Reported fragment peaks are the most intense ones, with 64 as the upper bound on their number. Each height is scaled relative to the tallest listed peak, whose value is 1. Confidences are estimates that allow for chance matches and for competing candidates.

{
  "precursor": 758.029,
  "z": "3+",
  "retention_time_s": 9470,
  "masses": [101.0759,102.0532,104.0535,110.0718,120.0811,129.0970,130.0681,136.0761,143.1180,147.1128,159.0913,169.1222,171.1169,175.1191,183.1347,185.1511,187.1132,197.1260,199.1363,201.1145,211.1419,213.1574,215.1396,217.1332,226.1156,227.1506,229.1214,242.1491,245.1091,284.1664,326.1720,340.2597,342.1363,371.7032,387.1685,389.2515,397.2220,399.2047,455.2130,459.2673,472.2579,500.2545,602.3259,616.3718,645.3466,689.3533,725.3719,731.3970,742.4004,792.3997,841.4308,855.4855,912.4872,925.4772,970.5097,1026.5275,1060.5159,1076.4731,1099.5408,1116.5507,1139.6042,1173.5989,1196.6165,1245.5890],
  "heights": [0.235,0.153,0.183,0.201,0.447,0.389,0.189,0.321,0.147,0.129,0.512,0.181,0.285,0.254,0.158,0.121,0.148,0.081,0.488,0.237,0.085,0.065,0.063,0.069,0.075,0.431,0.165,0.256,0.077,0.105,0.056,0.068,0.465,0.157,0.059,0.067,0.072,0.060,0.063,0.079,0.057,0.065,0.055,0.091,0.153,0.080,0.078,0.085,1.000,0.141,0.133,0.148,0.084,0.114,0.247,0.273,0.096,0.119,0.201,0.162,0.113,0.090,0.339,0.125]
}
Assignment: ESC(mmts)KPIWWPEDIPWANVR
Reliability: confident, 99%
Molecular formula: C105H150N26O27S2
Calculated mass: 2271.0605 Da
Cleavages seen: 8 of 17
Observed mass: 2271.065 Da
Peaks accounted for:
- 175.1191: y1
- 459.2673: y4
- 645.3466: y5
- 742.4004: y6
- 371.7032: y6++
- 855.4855: y7
- 970.5097: y8
- 1196.6165: y10
- 841.4308: y13++
- 1076.4731: b8
- 725.3719: y6-NH3
- 102.0532: a1
- 326.1720: int(DIP)
- 397.2220: int(PIW)
- 455.2130: int(PEDI)
- 159.0913: imm(W)

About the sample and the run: Derived from Gallus gallus. Digest: trypsin. The mass spectrometer used for acquisition was Q Exactive.